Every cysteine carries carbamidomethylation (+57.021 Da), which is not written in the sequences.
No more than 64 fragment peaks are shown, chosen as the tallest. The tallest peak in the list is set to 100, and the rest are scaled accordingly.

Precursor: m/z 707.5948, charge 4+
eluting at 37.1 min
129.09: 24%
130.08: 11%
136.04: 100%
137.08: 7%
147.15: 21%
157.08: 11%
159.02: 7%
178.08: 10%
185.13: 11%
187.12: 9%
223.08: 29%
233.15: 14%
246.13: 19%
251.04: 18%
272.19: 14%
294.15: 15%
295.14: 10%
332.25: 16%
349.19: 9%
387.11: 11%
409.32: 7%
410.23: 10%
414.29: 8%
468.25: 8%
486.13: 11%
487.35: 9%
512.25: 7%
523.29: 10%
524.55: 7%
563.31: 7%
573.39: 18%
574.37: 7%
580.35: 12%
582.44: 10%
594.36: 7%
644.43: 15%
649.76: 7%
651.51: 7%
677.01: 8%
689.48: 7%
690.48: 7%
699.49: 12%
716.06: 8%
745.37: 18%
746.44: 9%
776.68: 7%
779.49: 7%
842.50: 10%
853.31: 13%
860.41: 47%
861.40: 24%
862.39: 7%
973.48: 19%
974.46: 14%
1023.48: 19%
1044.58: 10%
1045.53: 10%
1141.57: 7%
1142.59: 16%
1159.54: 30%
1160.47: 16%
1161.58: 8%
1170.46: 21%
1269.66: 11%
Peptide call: YSVLQQHAEANGVDGVDALDTASHTTK 0.99
Modified residues: none
Explained intensity: 57%
Backbone bonds with an ion: 12 of 26
Precursor neutral mass: 2826.350 Da
Order taken from the database: Y1-S2, V3-V13, D14-V16
Marked peaks:
129.09: 24% <y1-H2O>
130.08: 11% <unknown>
136.04: 100% <Imm-Y>
137.08: 7% <unknown>
147.15: 21% <y1>
157.08: 11% <unknown>
159.02: 7% <unknown>
178.08: 10% <unknown>
185.13: 11% <unknown>
187.12: 9% <unknown>
223.08: 29% <a2>
233.15: 14% <b2-H2O>
246.13: 19% <unknown>
251.04: 18% <b2>
272.19: 14% <unknown>
294.15: 15% <unknown>
295.14: 10% <unknown>
332.25: 16% <b3-H2O or y3-NH3>
349.19: 9% <y3>
387.11: 11% <unknown>
409.32: 7% <unknown>
410.23: 10% <unknown>
414.29: 8% <unknown>
468.25: 8% <y4-H2O>
486.13: 11% <y4>
487.35: 9% <unknown>
512.25: 7% <unknown>
523.29: 10% <unknown>
524.55: 7% <unknown>
563.31: 7% <a5>
573.39: 18% <y5>
574.37: 7% <unknown>
580.35: 12% <y11++>
582.44: 10% <unknown>
594.36: 7% <unknown>
644.43: 15% <y6>
649.76: 7% <unknown>
651.51: 7% <unknown>
677.01: 8% <unknown>
689.48: 7% <unknown>
690.48: 7% <unknown>
699.49: 12% <b13++>
716.06: 8% <y14++>
745.37: 18% <y7>
746.44: 9% <y7 13C>
776.68: 7% <unknown>
779.49: 7% <unknown>
842.50: 10% <unknown>
853.31: 13% <unknown>
860.41: 47% <y8>
861.40: 24% <y8 13C>
862.39: 7% <unknown>
973.48: 19% <y9>
974.46: 14% <y9 13C>
1023.48: 19% <unknown>
1044.58: 10% <y10>
1045.53: 10% <unknown>
1141.57: 7% <y11-H2O>
1142.59: 16% <unknown>
1159.54: 30% <y11>
1160.47: 16% <y11 13C>
1161.58: 8% <unknown>
1170.46: 21% <unknown>
1269.66: 11% <unknown>

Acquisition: Derived from Sus scrofa domesticus. The sample: strain: Yorkshire; material: seminal plasma extracellular vesicles; extract: ultracentrifugation-isolated vesicles, urea lysis, FASP trypsin digest. Proteolytic enzyme: trypsin. Peptides were fragmented with HCD and the spectra were recorded on Orbitrap Fusion. MS2 resolution: low (0.5 m/z tolerance).